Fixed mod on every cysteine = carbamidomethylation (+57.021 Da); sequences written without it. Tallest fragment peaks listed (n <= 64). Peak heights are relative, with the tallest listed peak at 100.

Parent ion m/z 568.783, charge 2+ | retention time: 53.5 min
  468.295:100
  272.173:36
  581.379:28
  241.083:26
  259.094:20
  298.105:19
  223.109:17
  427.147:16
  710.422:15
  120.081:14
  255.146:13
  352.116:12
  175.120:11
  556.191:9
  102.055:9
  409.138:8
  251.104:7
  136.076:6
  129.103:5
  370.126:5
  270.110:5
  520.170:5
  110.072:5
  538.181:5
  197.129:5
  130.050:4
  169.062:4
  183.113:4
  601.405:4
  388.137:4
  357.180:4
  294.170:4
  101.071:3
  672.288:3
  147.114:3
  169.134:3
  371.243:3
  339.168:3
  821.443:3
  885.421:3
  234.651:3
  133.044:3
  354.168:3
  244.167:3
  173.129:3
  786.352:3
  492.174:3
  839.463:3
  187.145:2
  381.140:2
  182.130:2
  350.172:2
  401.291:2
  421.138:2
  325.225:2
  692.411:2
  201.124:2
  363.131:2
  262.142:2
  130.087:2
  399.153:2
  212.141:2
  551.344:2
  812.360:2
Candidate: [-17.0265]-QGEEELPVPR (99%)
Mods: cyclisation to pyroglutamate on the N-terminus
Explained intensity: 69%
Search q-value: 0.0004
Source protein: Alpha-1B-glycoprotein (A1BG, A0A6P9F6J9)
Protein positions: 111-120
Observed mass: 1135.551 Da
Residues whose order the peaks leave open: Q1-G2
Fragment matches:
y(1) +R 175.12
y(2) +P 272.17
y(3) +V 371.24
y(4) +P 468.30
y(5) +L 581.38
y(6) +E 710.42
y(7) +E 839.46
b(2) +[-17.0265]-QG 169.06
b(3) +E 298.11
b(4) +E 427.15
b(5) +E 556.19
y(2)-NH3 255.15
y(6)-H2O 692.41
b(4)-H2O 409.14
b(5)-H2O 538.18
a(3) 270.11
a(4) 399.15
internal-PV-CO 169.13
internal-PV 197.13
internal-EE-H2O 241.08
internal-EE 259.09
internal-EEE-H2O 370.13
internal-EEE 388.14
Imm-Q 101.07
Imm-E 102.06

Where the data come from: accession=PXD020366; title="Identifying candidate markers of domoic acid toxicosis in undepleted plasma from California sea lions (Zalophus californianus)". organism=Zalophus californianus. Sample conditions: material: plasma, undepleted. The proteins had been digested by trypsin. Analysis was carried out on Orbitrap Fusion Lumos.